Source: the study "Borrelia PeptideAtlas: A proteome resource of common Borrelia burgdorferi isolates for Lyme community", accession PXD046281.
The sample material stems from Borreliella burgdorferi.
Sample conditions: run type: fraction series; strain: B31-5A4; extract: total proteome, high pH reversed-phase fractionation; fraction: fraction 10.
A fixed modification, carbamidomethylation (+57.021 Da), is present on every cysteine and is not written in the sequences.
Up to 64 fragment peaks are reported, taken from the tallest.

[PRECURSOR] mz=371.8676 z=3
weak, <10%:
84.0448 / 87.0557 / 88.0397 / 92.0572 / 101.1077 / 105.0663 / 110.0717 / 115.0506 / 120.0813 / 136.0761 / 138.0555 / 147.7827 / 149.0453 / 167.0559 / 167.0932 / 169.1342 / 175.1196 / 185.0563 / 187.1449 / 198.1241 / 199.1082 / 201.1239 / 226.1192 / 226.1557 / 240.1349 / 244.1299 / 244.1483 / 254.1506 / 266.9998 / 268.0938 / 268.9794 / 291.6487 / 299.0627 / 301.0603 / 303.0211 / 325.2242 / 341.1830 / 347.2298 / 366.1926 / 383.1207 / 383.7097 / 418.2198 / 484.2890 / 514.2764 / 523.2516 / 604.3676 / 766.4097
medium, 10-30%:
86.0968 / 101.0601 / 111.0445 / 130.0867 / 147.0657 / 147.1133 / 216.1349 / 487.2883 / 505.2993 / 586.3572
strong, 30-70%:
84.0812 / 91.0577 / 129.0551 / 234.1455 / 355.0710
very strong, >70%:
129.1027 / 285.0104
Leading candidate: KN[Deamidated]LYVFNSK (likely); else KNLYVFN[Deamidated]SK (long shot)
Annotated peaks for the leading candidate: y1-H2O (129.1027), immonium K-NH3 (84.0812), y2 (234.1455), immonium L/I (86.0968), y1 (147.1133), y1-NH3 (130.0867), a2 (216.1349), b2-H2O (226.1192), immonium N (87.0557), immonium F (120.0813), immonium Y (136.0761), b6^2 (383.7097), b2 (244.1299), b6 (766.4097), precursor-NH3^3 (366.1926), a1 (101.1077)